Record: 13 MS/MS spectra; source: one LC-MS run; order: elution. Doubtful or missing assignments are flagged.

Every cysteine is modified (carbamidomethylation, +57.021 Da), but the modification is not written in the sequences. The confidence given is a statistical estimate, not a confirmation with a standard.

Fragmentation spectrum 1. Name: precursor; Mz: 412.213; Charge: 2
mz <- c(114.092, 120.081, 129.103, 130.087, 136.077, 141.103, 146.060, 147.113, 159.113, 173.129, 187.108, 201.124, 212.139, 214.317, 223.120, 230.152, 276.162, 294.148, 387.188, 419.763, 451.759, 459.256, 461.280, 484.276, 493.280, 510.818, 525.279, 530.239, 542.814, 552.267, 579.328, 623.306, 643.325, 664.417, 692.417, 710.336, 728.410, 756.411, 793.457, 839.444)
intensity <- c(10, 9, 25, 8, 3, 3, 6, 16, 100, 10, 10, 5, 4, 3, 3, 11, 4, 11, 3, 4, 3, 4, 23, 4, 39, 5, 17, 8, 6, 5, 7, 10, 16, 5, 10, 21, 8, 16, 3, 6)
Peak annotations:
147.113,y1 +K
552.267,y4 +FEE
623.306,y5 +A
710.336,y6 +S
201.124,b2 +LS
129.103,y1-H2O
130.087,y1-NH3
387.188,y3-H2O
173.129,a2
120.081,imm. F
Rank 1: LSAFEEK 0.95
Modifications: none
Chemical formula: C37H58N8O13
Protein: Malate dehydrogenase (mdh2, Q7T334)
Location: 307-313

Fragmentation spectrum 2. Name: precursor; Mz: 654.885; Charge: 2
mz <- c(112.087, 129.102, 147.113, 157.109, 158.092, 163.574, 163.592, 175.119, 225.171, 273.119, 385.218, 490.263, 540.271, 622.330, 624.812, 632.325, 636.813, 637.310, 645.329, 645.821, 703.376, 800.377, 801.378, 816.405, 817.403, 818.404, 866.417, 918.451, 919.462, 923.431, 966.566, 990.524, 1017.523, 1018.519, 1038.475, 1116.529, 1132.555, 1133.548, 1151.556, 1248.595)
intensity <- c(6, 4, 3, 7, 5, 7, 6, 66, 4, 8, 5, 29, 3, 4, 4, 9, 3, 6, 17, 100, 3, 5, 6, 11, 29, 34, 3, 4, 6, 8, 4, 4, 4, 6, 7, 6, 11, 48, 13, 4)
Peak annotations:
147.113,y1 +K
966.566,y8
129.102,y1-H2O
1017.523,b9-NH3
Rank 1: LTQNLVDHIKK 0.60; or something else 0.40

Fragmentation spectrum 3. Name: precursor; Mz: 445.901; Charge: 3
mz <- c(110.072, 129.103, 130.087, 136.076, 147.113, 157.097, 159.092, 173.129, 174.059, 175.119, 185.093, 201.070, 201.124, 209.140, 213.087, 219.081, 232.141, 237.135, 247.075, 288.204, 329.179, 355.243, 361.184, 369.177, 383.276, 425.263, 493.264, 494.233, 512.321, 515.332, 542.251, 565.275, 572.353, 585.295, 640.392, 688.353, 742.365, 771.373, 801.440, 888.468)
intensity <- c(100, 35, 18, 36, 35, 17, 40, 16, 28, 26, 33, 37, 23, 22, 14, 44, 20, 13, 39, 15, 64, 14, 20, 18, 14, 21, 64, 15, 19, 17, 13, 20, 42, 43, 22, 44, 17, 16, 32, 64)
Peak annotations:
147.113,y1 +K
369.177,y6^2
383.276,b3 +RLI
512.321,b4 +E
129.103,y1-H2O
130.087,y1-NH3
136.076,imm. Y
Rank 1: RLIESPDYQSK 0.90
Modifications: none
Chemical formula: C58H94N16O20
Likely interfering peptide: HVQEAWCHIR, charge 3, m/z 445.88; its peaks: y1 175.119, b2 237.135, y2 288.204, y3 425.263, b4 494.233, b5 565.275, y4 585.295, y5 771.373

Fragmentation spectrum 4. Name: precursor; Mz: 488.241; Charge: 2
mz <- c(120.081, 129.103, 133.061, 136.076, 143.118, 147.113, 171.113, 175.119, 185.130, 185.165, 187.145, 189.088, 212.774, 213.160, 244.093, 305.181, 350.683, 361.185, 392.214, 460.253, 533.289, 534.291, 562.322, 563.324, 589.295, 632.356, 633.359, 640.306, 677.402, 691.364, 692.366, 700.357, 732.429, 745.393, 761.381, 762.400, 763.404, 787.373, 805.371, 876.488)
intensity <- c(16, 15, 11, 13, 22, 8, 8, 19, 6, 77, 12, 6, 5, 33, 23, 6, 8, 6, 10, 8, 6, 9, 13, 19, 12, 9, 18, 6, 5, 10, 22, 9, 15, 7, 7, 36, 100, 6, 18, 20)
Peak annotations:
175.119,y1 +R
361.185,y3 +AD
460.253,y4 +V
589.295,y5 +E
805.371,y7 +SE
171.113,b2 +GL
143.118,a2
Rank 1: GLSEEVADR 0.90
Modifications: none
Chemical formula: C39H66N12O17
Protein: Histidine--tRNA ligase (hars, E9QI36)
Location: 258-266

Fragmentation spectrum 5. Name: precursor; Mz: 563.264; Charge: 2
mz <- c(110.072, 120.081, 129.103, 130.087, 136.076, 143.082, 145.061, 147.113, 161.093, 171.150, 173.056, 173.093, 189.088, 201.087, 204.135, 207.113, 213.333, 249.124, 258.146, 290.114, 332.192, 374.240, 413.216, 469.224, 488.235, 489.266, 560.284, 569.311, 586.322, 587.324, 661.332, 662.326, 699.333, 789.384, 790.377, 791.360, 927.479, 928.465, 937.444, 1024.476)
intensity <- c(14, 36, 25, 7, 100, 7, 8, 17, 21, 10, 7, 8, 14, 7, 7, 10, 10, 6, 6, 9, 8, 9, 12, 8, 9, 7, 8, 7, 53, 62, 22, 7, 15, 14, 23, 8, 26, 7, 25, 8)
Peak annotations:
147.113,y1 +K
413.216,y3 +HE
560.284,y4 +F
661.332,y5 +T
790.377,y6 +E
937.444,y7 +F
469.224,y7^2
1024.476,y8 +S
189.088,b2 +TS
129.103,y1-H2O
130.087,y1-NH3
258.146,y2-H2O
161.093,a2
110.072,imm. H
120.081,imm. F
Rank 1: TSFETFHEK 0.99
Modifications: none
Chemical formula: C51H72N12O17
Protein: Alpha-1,4 glucan phosphorylase (pygb, A4IG19)
Location: 325-333

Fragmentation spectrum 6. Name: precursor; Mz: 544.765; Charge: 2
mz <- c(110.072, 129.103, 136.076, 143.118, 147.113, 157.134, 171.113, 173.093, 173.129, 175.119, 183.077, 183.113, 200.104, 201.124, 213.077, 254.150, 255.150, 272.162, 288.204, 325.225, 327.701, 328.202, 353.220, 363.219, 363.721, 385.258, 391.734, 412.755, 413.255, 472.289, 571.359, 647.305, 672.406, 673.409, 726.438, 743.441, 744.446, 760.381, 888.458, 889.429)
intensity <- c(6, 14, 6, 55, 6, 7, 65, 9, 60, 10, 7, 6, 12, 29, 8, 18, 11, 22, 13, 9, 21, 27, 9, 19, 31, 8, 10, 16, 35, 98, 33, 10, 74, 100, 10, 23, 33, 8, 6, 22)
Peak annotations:
175.119,y1 +R
288.204,y2 +L
647.305,y5 +EDD
760.381,y6 +I
889.429,y7 +E
200.104,b2 +AQ
183.077,b2-NH3
Rank 1: AQEIEDDLR 0.90
Modifications: none
Chemical formula: C44H73N13O19
Protein: Mucin 13b, cell surface-associated (muc13b, E7F116)
Location: 229-237

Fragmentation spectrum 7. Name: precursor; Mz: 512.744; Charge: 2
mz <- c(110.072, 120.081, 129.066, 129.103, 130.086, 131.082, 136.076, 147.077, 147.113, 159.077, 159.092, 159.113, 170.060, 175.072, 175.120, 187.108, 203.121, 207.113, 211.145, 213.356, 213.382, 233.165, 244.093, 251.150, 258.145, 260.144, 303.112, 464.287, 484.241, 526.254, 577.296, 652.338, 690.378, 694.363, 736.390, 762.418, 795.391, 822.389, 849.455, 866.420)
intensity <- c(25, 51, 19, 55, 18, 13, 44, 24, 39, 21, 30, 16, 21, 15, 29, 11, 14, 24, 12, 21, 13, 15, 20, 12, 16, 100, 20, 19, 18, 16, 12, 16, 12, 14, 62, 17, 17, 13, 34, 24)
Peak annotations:
147.113,y1 +K
694.363,y6
866.420,y8 +GD
159.077,b2 +AS
129.103,y1-H2O
130.086,y1-NH3
131.082,a2
Rank 1: ASGDLMTMAK 0.90
Modifications: none
Chemical formula: C41H73N11O15S2
Protein: Glutamate--cysteine ligase (gclc, Q6NV35)
Location: 570-579

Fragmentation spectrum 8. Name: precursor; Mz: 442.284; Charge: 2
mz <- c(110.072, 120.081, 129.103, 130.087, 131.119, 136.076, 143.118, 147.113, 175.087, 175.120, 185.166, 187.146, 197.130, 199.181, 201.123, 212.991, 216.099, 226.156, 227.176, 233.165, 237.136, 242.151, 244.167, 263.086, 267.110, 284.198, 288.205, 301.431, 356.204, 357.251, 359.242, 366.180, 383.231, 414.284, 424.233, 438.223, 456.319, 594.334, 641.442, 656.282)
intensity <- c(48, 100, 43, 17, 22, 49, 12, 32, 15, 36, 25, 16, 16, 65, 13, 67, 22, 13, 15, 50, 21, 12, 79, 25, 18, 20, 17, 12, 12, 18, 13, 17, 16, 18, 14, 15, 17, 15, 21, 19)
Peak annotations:
147.113,y1 +K
244.167,y2 +P
357.251,y3 +L
456.319,y4 +V
216.099,b2 +TN
129.103,y1-H2O
130.087,y1-NH3
226.156,y2-H2O
Rank 1: TNLVVLPK 0.99
Modifications: none
Chemical formula: C41H74N10O11
Protein: Scavenger receptor class B member 1 (scarb1, A0A8M6Z8R4)
Location: 430-437

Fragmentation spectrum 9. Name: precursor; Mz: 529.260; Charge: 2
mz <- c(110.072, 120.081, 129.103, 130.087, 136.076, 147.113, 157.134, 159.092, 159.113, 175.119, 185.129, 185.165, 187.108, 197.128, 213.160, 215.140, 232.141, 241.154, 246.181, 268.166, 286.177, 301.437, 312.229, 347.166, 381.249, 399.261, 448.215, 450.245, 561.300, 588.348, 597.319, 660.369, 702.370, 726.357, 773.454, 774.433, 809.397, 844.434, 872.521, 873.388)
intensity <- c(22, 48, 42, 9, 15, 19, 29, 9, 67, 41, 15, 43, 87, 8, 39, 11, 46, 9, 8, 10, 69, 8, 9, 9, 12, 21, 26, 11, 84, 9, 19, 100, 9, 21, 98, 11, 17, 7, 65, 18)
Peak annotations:
175.119,y1 +R
450.245,y3 +FQ
597.319,y4 +F
726.357,y5 +E
873.388,y6 +M[Oxidation]
185.129,b2 +AL
809.397,y6-CH4SO
268.166,b3-CH4SO
157.134,a2
120.081,imm. F
Rank 1: ALM[Oxidation]EFFQR 0.99
Modifications: oxidation on M3
Chemical formula: C48H72N12O13S
Protein: Rho GTPase-activating protein 18 isoform X1 (arhgap18, A0AC58I7B0)
Location: 496-503
Likely interfering peptide: SVVLVLTDGR, charge 2, m/z 529.81; its peaks: b2 187.108, y2 232.141, b3 286.177, y3 347.166, b4 399.261, y4 448.215, y5 561.300, y6 660.369, y7 773.454, y8 872.521

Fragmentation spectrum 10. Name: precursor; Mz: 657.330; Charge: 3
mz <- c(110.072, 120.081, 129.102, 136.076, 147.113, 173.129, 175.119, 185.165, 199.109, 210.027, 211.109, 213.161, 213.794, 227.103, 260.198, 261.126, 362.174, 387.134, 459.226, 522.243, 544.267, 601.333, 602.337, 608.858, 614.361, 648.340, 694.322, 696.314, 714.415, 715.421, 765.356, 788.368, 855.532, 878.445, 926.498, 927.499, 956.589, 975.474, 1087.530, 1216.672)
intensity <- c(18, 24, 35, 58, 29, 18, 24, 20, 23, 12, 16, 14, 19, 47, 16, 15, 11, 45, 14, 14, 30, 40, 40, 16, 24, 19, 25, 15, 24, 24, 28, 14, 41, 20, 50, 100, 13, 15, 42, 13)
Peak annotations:
147.113,y1 +K
522.243,y4 +TCN
694.322,y6 +TA
765.356,y7 +A
878.445,y8 +L
696.314,b7
129.102,y1-H2O
975.474,b10-H2O
173.129,a2
136.076,imm. Y
Rank 1: ISYGGM[Oxidation]APVTVLATATCNK 0.90
Modifications: oxidation on M6
Chemical formula: C84H140N22O28S2
Protein: Xanthine dehydrogenase/oxidase (xdh, E7F022)
Location: 471-489

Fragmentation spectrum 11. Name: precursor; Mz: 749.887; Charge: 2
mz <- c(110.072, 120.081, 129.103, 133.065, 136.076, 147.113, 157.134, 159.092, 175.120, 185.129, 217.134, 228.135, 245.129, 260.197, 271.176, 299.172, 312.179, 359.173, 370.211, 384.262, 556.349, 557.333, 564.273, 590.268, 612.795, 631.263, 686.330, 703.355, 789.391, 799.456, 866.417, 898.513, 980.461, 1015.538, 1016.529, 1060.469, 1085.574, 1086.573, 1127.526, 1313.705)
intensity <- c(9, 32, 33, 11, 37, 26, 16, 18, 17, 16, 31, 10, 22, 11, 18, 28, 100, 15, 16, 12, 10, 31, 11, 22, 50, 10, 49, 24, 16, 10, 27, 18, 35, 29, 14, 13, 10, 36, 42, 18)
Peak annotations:
147.113,y1 +K
898.513,y8
129.103,y1-H2O
110.072,imm. H
159.092,imm. W
Rank 1: SAQQWAEHLLSTK 0.60; or something else 0.40
Likely interfering peptide: IAGGLASELEPVVDK, charge 2, m/z 749.41; its peaks: b2 185.129, b4 299.172, y5 557.333, y7 799.456, y10 1086.573

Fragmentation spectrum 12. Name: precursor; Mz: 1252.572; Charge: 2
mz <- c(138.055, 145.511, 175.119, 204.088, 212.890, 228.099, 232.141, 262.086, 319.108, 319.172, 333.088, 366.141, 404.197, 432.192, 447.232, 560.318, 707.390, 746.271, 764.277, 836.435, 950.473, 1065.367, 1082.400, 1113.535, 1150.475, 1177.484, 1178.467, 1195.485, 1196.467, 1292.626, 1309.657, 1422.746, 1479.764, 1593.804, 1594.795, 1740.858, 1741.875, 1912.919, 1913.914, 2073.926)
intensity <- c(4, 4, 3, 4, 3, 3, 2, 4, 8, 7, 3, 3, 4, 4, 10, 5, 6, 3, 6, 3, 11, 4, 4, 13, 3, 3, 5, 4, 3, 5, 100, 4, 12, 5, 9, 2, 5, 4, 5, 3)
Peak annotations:
175.119,y1 +R
232.141,y2 +G
319.172,y3 +S
447.232,y4 +Q
560.318,y5 +I
707.390,y6 +F
836.435,y7 +E
950.473,y8 +N
1113.535,y9 +Y
1309.657,y11 +PV
1422.746,y12 +I
1479.764,y13 +G
1593.804,y14 +N
1740.858,y15 +F
1912.919,y17 +GD
262.086,b2 +TC
319.108,b3 +G
432.192,b4 +L
764.277,b7 +CGD
1082.400,b10 +FNG
1195.485,b11 +I
1292.626,y11-NH3
1177.484,b11-H2O
1178.467,b11-NH3
404.197,a4
333.088,int(CGD)
1594.795,y14 M+1
1913.914,y17 M+1
Rank 1: TCGLCGDFNGIPVYNEFIQSGR 0.99
Modifications: only the fixed ones
Chemical formula: C108H162N30O35S2
Protein: Mucin-5B (muc2.1, A0AC58IXE6)
Location: 161-182

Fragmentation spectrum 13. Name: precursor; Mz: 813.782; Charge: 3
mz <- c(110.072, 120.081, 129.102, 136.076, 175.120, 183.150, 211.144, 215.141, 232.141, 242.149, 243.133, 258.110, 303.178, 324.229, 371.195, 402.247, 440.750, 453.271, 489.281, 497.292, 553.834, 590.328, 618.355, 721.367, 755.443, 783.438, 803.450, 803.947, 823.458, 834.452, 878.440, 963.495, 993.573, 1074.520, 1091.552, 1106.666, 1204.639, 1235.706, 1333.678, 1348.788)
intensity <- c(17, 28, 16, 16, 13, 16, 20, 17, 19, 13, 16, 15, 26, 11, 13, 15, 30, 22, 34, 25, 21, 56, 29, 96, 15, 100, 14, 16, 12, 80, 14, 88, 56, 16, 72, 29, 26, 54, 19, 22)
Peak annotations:
175.120,y1 +R
232.141,y2 +G
303.178,y3 +A
402.247,y4 +V
489.281,y5 +S
590.328,y6 +T
721.367,y7 +M
834.452,y8 +I
963.495,y9 +E
1091.552,y10 +Q
1204.639,y11 +L
1333.678,y12 +E
215.141,b2 +TL
783.438,b7
440.750,b8^2 +P
993.573,b9 +L
497.292,b9^2
1106.666,b10 +L
553.834,b10^2
1235.706,b11 +E
618.355,b11^2
1348.788,b12 +L
803.450,b14^2 +QE
1074.520,y10-NH3
755.443,a7
183.150,int(LP-CO)
211.144,int(LP)
242.149,int(LQ)
243.133,int(LE)
258.110,int(QE)
324.229,int(LPL)
371.195,int(ELQ)
453.271,int(PLLE)
803.947,b14^2 M+1
Rank 1: TLRDPSLPLLELQEIMTSVAGR 0.99
Modifications: none
Chemical formula: C106H183N29O34S
Protein: Acetyl-CoA carboxylase 2 isoform X1 (acacb, A0AC58JNX1)
Location: 935-956

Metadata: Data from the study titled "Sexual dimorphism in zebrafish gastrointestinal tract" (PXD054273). The biological source of the sample is Danio rerio. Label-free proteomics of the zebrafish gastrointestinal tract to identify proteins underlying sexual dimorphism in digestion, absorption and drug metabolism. Sample conditions: material: gastrointestinal tract. Protein digestion was performed with trypsin. The instrument in this experiment was Q Exactive HF; ions were fragmented by HCD.